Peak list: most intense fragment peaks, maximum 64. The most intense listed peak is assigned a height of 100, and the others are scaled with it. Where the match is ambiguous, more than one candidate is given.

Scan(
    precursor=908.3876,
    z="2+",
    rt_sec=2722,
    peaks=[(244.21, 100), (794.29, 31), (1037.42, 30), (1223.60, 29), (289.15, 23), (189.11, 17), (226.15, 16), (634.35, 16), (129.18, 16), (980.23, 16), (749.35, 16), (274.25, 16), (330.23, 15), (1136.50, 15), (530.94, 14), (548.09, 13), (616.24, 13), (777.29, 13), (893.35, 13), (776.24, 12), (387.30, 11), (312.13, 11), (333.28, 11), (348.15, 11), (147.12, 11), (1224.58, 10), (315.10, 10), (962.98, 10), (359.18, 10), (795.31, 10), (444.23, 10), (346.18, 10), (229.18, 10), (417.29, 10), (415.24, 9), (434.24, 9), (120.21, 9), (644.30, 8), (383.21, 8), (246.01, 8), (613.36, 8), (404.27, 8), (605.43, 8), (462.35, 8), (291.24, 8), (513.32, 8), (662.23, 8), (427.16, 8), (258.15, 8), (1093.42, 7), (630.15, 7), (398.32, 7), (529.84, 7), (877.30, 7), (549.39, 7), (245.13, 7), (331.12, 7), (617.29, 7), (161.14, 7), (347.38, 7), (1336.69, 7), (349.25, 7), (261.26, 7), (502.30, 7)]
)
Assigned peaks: y_1 +K (147.12) | y_2 +P (244.21) | y_3 +D (359.18) | y_5 +DM (605.43) | y_7 +GS (749.35) | y_8 +Q (877.30) | y_9 +C[+57.0215] (1037.42) | y_10 +V (1136.50) | y_11 +S (1223.60) | y_12 +L (1336.69) | b_2 +GM (189.11) | b_3 +G (246.01) | b_4 +S (333.28) | y_1-H2O (129.18) | y_2-H2O (226.15) | b_4-H2O (315.10) | b_5-H2O (462.35) | b_7-H2O (662.23) | a_2 (161.14) | immonium F (120.21) | y_11 M+1 (1224.58)
Peptide: GMGSFLSVC[+57.0215]QGSDMDPK, 0.99
Elemental formula: C74H118N20O27S3; Precursor neutral mass: 1814.761 Da; Order not fixed by the main ion series: G1-M2, G11-S12, D13-M14

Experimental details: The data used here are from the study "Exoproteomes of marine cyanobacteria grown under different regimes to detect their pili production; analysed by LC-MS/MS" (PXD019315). The sample was sourced from Synechococcus sp. Culture supernatants filtered (0.22 µm) and TCA-precipitated; cell pellets in LDS buffer; short SDS-PAGE, in-gel trypsin digestion; nanoLC (Ultimate 3000) Orbitrap Fusion MS/MS; MaxQuant LFQ. The sample: strain: WH7803; genotype: wild type; medium: ASW medium. Proteins were digested with trypsin. Spectra were acquired by HCD fragmentation; the instrument was Orbitrap Fusion. Low-resolution MS/MS; allow 0.5 m/z on fragment masses.